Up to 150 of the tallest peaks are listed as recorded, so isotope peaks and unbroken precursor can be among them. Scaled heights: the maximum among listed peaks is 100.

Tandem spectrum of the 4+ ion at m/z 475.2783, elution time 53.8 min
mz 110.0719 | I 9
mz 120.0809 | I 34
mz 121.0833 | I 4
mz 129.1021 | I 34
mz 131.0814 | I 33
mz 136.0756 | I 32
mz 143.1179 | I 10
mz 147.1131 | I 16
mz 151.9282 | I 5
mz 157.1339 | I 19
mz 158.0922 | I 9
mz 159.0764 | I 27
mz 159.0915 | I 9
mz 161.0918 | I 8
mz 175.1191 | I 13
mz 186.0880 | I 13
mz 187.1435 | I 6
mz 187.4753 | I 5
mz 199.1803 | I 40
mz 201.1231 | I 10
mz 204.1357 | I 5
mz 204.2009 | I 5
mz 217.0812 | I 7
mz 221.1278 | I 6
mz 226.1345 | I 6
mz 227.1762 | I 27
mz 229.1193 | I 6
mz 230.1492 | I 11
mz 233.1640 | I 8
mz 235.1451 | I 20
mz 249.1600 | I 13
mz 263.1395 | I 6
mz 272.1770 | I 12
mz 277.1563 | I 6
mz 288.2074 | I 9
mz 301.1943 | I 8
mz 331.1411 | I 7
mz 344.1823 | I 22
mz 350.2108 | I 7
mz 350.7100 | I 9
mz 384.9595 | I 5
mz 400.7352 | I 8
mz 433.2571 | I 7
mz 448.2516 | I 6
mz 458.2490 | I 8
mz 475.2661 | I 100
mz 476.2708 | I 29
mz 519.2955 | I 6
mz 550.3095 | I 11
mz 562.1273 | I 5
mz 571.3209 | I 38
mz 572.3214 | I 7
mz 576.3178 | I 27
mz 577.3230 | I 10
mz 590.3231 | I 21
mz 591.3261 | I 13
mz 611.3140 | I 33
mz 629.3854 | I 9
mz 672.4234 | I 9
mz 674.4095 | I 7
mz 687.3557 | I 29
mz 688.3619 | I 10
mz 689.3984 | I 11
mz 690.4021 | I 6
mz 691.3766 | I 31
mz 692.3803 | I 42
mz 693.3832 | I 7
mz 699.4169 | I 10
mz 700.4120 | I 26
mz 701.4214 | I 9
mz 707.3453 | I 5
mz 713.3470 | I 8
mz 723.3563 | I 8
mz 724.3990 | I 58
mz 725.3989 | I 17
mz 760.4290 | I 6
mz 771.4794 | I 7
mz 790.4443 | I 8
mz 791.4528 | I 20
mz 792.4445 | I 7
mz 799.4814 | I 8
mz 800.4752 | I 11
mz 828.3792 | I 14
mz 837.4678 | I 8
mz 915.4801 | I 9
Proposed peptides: {"LYRPVAVALDTKGPEIR": "99%"}
Elemental formula: C86H144N24O24
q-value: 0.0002
From protein: Pyruvate kinase PKM (PKM, P14618)
Protein positions: 104-120
Precursor neutral mass: 1897.084 Da
Specificity: one end was not made by the enzyme
Fragment matches: immonium Y 136.0756, y1-NH3 158.0922, y1 175.1191, a2 249.1600, b2 277.1563, y2 288.2074, y6^2 350.2108, b6^2 350.7100, y7^2 400.7352, b3 433.2571, y8^2 458.2490, y10^2 550.3095, y5 571.3209, y5 13C 572.3214, b5 629.3854, a6 672.4234, y6 699.4169, b6 700.4120, b6 13C 701.4214, b7 799.4814, y7 800.4752, y8 915.4801

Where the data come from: The sample was obtained from Homo sapiens. Conditions of this sample: material: hemodialysis membrane eluate; clinical group: end stage renal disease; treatment: hemodialysis; extract: chaotropic buffer elution; time: day 5; method: Orbitrap Exploris 480 with FAIMS. The digest was prepared with trypsin. The data were collected using HCD fragmentation.